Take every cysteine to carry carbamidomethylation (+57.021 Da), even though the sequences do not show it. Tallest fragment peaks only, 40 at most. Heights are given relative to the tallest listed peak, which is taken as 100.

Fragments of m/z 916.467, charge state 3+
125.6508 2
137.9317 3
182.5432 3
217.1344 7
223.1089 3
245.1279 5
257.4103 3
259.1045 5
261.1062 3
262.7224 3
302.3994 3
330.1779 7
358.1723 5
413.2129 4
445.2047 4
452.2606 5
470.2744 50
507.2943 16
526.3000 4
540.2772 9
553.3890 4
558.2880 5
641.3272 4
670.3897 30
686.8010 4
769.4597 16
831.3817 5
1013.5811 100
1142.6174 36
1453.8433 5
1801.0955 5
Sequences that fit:
  GSNVSLTLDM[Oxidation]SSLGNIEPFVSIPTPR [0.90]
Backbone bonds with an ion: 9 of 25
Taxon: Homo sapiens
Precursor neutral mass: 2746.379 Da
Ion assignments: y(9) = 1013.5811, y(4) = 470.2744, y(10) = 1142.6174, y(6) = 670.3897, y(7) = 769.4597, y(9)++ = 507.2943, b(6)-H2O = 540.2772, a(4) = 330.1779, int. PF-CO = 217.1344, b(6) = 558.2880, b(3) = 259.1045, b(4) = 358.1723, int. PF = 245.1279, y(4)-H2O = 452.2606, b(5) = 445.2047, b(7)-H2O = 641.3272

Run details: Source organism: Homo sapiens. The digesting enzyme was trypsin. The technique used to fragment the peptides was HCD.